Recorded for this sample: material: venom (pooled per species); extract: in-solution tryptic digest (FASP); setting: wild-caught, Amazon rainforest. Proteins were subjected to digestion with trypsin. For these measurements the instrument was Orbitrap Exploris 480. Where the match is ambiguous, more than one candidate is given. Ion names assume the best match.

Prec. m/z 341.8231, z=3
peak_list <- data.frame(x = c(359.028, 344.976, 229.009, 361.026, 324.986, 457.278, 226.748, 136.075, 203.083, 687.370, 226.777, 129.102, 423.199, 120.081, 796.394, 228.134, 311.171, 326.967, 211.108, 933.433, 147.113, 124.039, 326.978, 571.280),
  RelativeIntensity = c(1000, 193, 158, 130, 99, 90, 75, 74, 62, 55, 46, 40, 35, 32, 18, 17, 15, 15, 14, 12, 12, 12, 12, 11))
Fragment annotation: no assignments
Candidate: not identified
Measured neutral mass: 1022.447 Da